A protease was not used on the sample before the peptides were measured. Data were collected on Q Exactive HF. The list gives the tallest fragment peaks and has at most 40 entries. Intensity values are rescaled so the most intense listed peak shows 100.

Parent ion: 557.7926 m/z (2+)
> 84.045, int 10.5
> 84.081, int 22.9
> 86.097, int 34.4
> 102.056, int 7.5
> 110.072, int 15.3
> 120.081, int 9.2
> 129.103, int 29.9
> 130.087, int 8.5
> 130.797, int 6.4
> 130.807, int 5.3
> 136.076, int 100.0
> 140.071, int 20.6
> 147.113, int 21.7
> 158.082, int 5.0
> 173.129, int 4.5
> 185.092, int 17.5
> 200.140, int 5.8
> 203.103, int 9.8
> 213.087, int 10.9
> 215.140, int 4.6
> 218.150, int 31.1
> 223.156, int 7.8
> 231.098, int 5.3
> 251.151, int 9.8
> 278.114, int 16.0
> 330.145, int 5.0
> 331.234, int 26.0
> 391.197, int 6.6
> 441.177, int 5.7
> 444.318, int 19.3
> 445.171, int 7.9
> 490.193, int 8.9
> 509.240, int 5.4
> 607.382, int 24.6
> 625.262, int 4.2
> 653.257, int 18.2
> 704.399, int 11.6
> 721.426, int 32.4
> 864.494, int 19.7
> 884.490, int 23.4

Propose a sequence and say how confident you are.
  ETYNYLLAK (99%)

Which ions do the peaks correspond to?
imm E-H2O = 84.045 | imm K-NH3 = 84.081 | imm L/I = 86.097 | a(1) = 102.056 | y(1)-H2O = 129.103 | y(1)-NH3 = 130.087 | imm Y = 136.076 | y(1) = 147.113 | y(2)-H2O = 200.140 | a(2) = 203.103 | b(2)-H2O = 213.087 | y(2) = 218.150 | b(2) = 231.098 | int. YN = 278.114 | y(3) = 331.234 | int. NYL = 391.197 | int. YNY = 441.177 | y(4) = 444.318 | b(4)-H2O = 490.193 | y(5) = 607.382 | b(5)-H2O = 653.257 | y(6)-NH3 = 704.399 | y(6) = 721.426 | y(7) = 884.490

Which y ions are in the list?
y1, y2, y3, y4, y5, y6 and y7.

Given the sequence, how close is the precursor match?
Error in ppm: 0.0 (calculated m/z 557.7926).

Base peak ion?
The ion imm Y accounts for m/z 136.076: the immonium ion of tyrosine.